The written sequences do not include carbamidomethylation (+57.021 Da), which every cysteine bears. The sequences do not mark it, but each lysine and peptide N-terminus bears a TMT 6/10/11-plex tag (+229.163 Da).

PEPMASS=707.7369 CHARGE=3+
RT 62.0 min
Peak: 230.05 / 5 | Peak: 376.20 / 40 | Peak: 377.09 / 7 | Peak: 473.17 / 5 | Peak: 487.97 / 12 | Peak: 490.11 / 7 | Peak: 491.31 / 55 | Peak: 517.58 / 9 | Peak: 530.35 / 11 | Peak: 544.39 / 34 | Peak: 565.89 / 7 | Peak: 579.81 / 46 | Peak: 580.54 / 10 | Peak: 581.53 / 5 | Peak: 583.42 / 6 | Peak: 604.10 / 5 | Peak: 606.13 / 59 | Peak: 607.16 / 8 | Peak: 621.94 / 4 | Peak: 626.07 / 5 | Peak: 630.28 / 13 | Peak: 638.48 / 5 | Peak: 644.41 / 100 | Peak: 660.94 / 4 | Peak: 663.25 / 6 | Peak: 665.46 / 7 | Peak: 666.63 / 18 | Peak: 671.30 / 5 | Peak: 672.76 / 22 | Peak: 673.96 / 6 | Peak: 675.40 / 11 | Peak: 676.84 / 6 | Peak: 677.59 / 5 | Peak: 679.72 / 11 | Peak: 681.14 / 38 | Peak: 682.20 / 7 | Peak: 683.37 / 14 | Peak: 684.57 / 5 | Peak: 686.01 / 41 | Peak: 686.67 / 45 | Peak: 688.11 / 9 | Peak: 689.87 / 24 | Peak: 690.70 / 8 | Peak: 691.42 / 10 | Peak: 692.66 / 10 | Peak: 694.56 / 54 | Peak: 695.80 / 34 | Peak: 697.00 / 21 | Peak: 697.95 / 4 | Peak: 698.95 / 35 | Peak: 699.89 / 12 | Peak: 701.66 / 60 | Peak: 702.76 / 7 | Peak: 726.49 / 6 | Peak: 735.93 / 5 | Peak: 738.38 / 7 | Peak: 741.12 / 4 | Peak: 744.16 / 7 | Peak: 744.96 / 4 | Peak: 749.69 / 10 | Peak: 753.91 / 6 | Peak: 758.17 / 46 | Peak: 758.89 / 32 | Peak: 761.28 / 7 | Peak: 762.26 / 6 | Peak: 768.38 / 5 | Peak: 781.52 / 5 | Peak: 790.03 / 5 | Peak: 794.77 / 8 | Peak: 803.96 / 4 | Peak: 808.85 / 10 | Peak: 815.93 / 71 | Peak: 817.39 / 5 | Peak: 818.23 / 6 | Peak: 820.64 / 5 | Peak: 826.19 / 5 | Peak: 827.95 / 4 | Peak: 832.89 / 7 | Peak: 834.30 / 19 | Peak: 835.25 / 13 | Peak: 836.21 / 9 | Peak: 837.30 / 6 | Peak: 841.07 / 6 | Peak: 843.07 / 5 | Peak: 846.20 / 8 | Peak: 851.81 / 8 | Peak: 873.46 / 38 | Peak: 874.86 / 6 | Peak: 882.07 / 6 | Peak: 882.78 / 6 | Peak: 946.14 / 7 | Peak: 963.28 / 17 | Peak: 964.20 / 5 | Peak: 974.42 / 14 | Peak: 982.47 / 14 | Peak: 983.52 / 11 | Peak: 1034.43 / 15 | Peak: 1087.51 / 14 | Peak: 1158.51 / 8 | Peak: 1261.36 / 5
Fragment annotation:
376.20  y1 +K
491.31  y2 +D
606.13  y3 +D
834.30  y5 +EV
963.28  y6 +E
1034.43  y7 +A
517.58  y7^2+
681.14  y11^2+
761.28  b4
974.42  b7 +VGG
487.97  b7^2+
1087.51  b8 +L
544.39  b8^2+
1158.51  b9 +A
579.81  b9^2+
644.41  b10^2+ +E
758.17  b12^2+ +EV
815.93  b13^2+ +D
873.46  b14^2+ +D
701.66  precursor-H2O^3+
377.09  y1 isotope
607.16  y3 isotope
835.25  y5 isotope
964.20  y6 isotope
Possible peptides:
1. RVLYVGGLAEEVDDK 99%
Mods: only the fixed ones | Monoisotopic mass: 2120.1883 Da | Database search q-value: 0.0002 | Source protein: Peptidyl-prolyl cis-trans isomerase E (Ppie, Q9QZH3) | Residues: 6-20 | Protein's organism: Mus musculus | Order not shown by the fragments: R1-Y4, V5-G7, E11-V12

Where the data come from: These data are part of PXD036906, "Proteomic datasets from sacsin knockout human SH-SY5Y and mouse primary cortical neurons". The sample material stems from Mus musculus. Protein digestion was performed with trypsin. Method used for fragmentation: CID. Expect fragment mass errors of up to 0.5 m/z.